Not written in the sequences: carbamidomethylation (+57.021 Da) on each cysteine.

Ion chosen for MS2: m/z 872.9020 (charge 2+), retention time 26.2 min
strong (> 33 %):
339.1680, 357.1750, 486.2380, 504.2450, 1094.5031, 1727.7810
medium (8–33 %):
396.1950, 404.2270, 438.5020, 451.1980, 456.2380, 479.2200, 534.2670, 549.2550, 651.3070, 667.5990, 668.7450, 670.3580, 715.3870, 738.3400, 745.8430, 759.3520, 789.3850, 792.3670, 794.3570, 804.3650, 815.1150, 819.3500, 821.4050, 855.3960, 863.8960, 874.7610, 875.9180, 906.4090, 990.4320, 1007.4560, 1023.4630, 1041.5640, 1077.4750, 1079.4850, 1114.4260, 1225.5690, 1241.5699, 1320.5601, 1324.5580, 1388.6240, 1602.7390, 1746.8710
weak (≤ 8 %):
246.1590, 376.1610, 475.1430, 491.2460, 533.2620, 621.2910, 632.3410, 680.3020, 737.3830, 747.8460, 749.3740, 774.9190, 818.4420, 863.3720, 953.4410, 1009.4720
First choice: (+27.99)-NITFFSTNCVEGTAR (0.90)
Elemental formula: C74H113N21O26S | Precursor error: +0.5 ppm | Explained intensity: 58% | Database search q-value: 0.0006 | Protein match: Sodium/potassium-transporting ATPase subunit alpha-3 (Atp1a3, Q6PIC6) | Residues whose order the peaks leave open: I2-T3, G12-T13, A14-R15
Peaks accounted for:
* 246.1590 = y2
* 339.1680 = b3-18
* 357.1750 = b3
* 404.2270 = y4
* 486.2380 = b4-18
* 504.2450 = b4
* 533.2620 = y5
* 621.2910 = y11^2+
* 632.3410 = y6
* 651.3070 = b5
* 738.3400 = b6
* 792.3670 = y7
* 863.8960 = precursor-18^2+
* 906.4090 = y8
* 953.4410 = b8
* 990.4320 = y9-17
* 1007.4560 = y9
* 1077.4750 = y10-17
* 1094.5031 = y10
* 1241.5699 = y11
* 1324.5580 = b11-17
* 1388.6240 = y12
* 1602.7390 = y14

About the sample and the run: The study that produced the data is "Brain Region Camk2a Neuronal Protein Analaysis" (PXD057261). The sample under study is from Mus musculus. Recorded for this sample: extract: BONCAT-labelled protein enrichment (DBCO beads). The protease used was trypsin. The peptides were measured on timsTOF Pro.